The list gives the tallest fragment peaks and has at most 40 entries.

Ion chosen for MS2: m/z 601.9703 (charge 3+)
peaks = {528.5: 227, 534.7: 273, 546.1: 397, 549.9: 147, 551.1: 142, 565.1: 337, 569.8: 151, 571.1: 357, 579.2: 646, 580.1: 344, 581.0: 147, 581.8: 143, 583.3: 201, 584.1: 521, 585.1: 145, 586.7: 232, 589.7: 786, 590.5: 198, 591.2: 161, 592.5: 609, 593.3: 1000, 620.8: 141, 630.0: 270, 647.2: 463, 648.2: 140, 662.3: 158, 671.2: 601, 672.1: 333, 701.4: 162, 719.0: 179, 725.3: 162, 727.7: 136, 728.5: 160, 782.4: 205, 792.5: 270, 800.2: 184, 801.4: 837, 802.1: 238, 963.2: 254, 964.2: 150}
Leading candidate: SDFLSLHM[Oxidation]PLTPSTNK (99%)
Formula: C79H126N20O26S | Calculated monoisotopic mass: 1802.8873 Da | Precursor mass error: +1.0 ppm | Intensity explained: 38% | Protein: D-3-phosphoglycerate dehydrogenase (KP509_37G066600, A0A8T2Q8V3) | Position in protein: 278-293 | Taxon: Ceratopteris richardii | Order not fixed by the main ion series: S1-D2, M8-L10, P12-K16
What each peak is: {"534.7": "y(14)(3+)", "546.1": "y(5)", "549.9": "b(5)", "571.1": "y(10)(2+)", "579.2": "b(10)(2+)", "620.8": "b(11)-H2O(2+)", "630.0": "b(11)(2+)", "647.2": "y(6)", "648.2": "y(6) M+1", "671.2": "y(12)(2+)", "727.7": "y(13)(2+)", "800.2": "b(7)", "801.4": "y(14)(2+)"}

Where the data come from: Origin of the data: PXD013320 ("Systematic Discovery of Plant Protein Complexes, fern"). The biological material was derived from Ceratopteris richardii. The sample: run type: fraction series; material: frond extract; extract: native extract, size exclusion chromatography. The digestion used trypsin. For these measurements the instrument was Orbitrap Fusion. Low-resolution MS/MS; allow 0.5 m/z on fragment masses.